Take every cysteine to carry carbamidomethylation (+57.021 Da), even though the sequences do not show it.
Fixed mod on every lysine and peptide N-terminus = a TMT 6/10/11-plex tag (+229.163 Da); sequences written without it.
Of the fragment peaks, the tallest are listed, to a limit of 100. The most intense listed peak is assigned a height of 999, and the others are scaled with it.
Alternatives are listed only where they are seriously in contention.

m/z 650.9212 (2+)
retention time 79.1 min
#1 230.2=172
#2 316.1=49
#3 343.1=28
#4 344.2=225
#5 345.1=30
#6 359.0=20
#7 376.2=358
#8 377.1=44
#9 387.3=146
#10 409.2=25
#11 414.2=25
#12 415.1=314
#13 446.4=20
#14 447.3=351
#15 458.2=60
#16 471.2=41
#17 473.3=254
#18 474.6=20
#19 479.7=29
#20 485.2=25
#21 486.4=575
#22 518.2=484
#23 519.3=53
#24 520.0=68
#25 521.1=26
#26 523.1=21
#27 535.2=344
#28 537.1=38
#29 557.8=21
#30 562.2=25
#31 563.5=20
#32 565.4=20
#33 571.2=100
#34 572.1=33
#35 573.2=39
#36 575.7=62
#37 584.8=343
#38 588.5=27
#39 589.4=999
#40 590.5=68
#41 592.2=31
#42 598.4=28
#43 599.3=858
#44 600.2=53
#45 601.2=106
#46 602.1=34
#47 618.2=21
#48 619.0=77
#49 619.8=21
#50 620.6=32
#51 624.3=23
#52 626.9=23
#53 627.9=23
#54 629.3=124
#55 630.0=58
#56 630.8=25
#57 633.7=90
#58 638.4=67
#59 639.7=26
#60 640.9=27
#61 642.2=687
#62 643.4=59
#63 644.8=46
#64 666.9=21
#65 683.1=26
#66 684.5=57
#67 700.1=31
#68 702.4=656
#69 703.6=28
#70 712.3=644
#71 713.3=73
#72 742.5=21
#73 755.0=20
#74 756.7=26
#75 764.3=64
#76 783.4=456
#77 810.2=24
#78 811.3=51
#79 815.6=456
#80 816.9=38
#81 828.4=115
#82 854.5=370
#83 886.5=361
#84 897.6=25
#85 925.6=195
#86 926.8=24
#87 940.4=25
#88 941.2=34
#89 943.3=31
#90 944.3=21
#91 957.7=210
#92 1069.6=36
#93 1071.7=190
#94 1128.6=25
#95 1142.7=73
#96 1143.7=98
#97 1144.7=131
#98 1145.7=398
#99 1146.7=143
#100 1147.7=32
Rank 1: NAALIAAAK - high
Molecular formula: C53[13C]8H107N13[15N]2O15 | Theoretical neutral mass: 1299.8280 Da | Precursor error: -0.1 ppm | Bond coverage: 8 of 8 | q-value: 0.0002 | Protein match: Serine/threonine-protein kinase CTR1 (PAPYR_4122, A0ABQ8UKI7) | Residues: 2598-2606 | Observed mass: 1299.828 Da | Stretches of unproven order: none
Peaks accounted for: 376.2 [y1 +K], 447.3 [y2 +A], 518.2 [y3 +A], 589.4 [y4 +A], 702.4 [y5 +I], 815.6 [y6 +L], 886.5 [y7 +A], 957.7 [y8 +A], 344.2 [b1 +N], 415.1 [b2 +A], 486.4 [b3 +A], 599.3 [b4 +L], 712.3 [b5 +I], 783.4 [b6 +A], 854.5 [b7 +A], 925.6 [b8 +A], 316.1 [a1], 387.3 [a2], 458.2 [a3], 571.2 [a4 or y4-H2O], 642.2 [prec-H2O 2+], 377.1 [y1 iso1], 519.3 [y3 iso1], 590.5 [y4 iso1], 600.2 [b4 iso1], 703.6 [y5 iso1], 713.3 [b5 iso1]

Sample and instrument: The material is from Paratrimastix pyriformis. Experimental condition: material: cells; tmt channels: differential centrifugation subcellular fractions (LOPIT). The protease here was trypsin. Mass spectrometer Orbitrap Fusion, fragmentation CID. Fragment tolerance: 0.5 m/z.